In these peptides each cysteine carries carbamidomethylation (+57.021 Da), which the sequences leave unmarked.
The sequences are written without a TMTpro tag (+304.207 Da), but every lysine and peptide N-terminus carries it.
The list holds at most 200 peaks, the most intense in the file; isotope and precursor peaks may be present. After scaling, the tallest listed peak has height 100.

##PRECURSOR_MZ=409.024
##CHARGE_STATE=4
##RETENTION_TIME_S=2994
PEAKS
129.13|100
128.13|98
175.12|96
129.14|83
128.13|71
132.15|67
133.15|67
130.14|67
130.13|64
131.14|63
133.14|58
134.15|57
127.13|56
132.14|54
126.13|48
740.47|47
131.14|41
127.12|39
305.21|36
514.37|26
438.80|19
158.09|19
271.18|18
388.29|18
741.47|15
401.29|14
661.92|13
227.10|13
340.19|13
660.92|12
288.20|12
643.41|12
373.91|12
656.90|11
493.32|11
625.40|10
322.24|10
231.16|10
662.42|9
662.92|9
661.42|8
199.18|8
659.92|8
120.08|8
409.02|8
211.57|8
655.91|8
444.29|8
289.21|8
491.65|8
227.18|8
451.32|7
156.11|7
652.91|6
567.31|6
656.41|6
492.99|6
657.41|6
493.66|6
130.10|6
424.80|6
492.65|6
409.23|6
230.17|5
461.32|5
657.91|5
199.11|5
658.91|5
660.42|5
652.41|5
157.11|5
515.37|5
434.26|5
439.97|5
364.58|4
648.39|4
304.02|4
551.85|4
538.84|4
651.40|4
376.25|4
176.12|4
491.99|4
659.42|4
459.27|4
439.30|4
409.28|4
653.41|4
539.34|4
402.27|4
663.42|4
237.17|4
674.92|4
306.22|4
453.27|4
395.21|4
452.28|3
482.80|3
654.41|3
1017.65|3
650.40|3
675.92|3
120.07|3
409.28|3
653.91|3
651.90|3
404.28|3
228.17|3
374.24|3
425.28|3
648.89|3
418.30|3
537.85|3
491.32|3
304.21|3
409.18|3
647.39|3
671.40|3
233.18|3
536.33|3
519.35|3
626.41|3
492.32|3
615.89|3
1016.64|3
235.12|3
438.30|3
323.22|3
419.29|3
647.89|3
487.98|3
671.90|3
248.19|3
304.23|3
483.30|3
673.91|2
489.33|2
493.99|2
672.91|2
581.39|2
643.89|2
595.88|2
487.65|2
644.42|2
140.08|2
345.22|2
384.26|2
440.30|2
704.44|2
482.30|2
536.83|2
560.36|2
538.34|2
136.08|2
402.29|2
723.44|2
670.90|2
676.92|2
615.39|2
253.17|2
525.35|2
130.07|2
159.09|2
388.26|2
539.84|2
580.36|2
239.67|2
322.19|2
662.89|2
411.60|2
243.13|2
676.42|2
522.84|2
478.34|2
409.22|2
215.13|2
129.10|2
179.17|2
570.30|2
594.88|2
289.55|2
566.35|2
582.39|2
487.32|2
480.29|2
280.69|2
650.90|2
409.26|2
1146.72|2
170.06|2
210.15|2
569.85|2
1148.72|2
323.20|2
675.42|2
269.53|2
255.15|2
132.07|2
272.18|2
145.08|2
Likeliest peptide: RKPELILR
Posterior probability: 70%
Alternatives: RKPEIILR (30%)
Neutral mass: 1632.067 Da
Peak identities for the first candidate:
| m/z | ion |
|---|---|
| 175.12 | y1+ |
| 288.20 | y2+ |
| 401.29 | y3+ |
| 514.37 | y4+ |
| 643.41 | y5+ |
| 740.47 | y6+ |
| 461.32 | b1+ |
| 231.16 | b1++ |
| 560.36 | b4++ |
| 373.91 | b4+++ |
| 411.60 | b5+++ |
| 157.11 | y1-H2O+ |
| 158.09 | y1-NH3+ |
| 271.18 | y2-NH3+ |
| 384.26 | y3-NH3+ |
| 625.40 | y5-H2O+ |
| 723.44 | y6-NH3+ |
| 438.80 | b2-NH3++ |
| 551.85 | b4-NH3++ |
| 409.02 | parent++++ |
| 199.11 | int PE-CO |
| 199.18 | int LI-CO |
| 227.10 | int PE |
| 227.18 | int LI |
| 243.13 | int EL |
| 340.19 | int PEL |
| 453.27 | int PELI |
| 566.35 | int PELIL |
| 305.21 | whole tag |
| 126.13 | tag reporter |
| 127.12 | tag reporter |
| 127.13 | tag reporter |
| 128.13 | tag reporter |
| 128.13 | tag reporter |
| 129.13 | tag reporter |
| 129.14 | tag reporter |
| 130.13 | tag reporter |
| 130.14 | tag reporter |
| 131.14 | tag reporter |
| 131.14 | tag reporter |
| 132.14 | tag reporter |
| 132.15 | tag reporter |
| 133.14 | tag reporter |
| 133.15 | tag reporter |
| 134.15 | tag reporter |
| 176.12 | y1+ isotope |
| 272.18 | y2-NH3+ isotope |
| 306.22 | whole tag isotope |
| 374.24 | b4+++ isotope |
| 402.29 | y3+ isotope |
| 439.30 | b2-NH3++ isotope |
| 515.37 | y4+ isotope |
| 626.41 | y5-H2O+ isotope |
| 644.42 | y5+ isotope |
| 741.47 | y6+ isotope |

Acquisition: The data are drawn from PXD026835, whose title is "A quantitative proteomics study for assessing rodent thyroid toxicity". The specimen is from Rattus norvegicus. Experimental condition: strain: Wistar (RjHan:WI), male; material: liver; fraction: 2. The peptides come from proteins digested with trypsin. Instrument and fragmentation method: Q Exactive HF, HCD.